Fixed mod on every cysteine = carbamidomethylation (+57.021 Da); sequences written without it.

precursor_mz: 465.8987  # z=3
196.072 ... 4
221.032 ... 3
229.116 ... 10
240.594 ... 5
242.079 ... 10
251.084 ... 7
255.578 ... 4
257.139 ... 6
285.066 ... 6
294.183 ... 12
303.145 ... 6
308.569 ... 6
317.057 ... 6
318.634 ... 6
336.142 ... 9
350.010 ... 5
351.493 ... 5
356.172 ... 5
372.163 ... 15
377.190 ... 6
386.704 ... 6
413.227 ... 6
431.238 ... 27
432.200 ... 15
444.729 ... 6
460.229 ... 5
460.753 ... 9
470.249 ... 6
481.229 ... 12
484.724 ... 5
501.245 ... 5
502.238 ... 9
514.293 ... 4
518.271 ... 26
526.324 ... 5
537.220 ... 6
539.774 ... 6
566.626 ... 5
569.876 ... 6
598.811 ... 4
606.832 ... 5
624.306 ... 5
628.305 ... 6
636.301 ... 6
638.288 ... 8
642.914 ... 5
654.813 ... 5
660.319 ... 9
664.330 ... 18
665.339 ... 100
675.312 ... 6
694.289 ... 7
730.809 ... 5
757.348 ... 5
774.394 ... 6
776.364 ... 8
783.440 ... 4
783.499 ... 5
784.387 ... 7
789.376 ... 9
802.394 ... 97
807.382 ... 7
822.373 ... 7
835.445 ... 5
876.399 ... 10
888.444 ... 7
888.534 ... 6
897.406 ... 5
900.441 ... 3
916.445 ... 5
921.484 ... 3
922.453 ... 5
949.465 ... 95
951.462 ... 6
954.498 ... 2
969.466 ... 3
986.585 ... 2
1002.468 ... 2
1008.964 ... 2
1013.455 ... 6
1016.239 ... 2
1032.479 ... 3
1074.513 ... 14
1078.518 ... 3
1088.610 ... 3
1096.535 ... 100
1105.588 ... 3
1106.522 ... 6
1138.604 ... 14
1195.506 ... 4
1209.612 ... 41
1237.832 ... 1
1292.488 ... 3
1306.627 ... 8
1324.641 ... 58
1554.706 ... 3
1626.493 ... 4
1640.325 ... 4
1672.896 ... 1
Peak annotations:
294.183,y2 +FK
431.238,y3 +H
518.271,y4 +S
665.339,y5 +F
802.394,y6 +H
949.465,y7 +F
1096.535,y8 +F
1209.612,y9 +I
1324.641,y10 +D
413.227,y3-H2O
501.245,y4-NH3
784.387,y6-H2O
1078.518,y8-H2O
1306.627,y10-H2O
229.116,int. DI
372.163,int. HFS
432.200,int. FFH
Likeliest peptide: ADIFFHFSHFK (confident)
Mods: none | Intensity explained: 57% | Bond coverage: 9 of 10 | Measured neutral mass: 1394.674 Da | Peptide ends: one end was not made by the enzyme | Order taken from the database: F10-K11

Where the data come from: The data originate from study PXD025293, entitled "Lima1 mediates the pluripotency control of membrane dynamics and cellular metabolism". Organism: Mus musculus. Recorded for this sample: treatment: proximity-dependent biotinylation of Lima1 interactors; extract: anti-biotin antibody enrichment of biotinylated peptides. Enzyme: trypsin. The instrument used was timsTOF Pro. Fragment m/z values are singly charged equivalents where a charge could be assigned, and as recorded otherwise.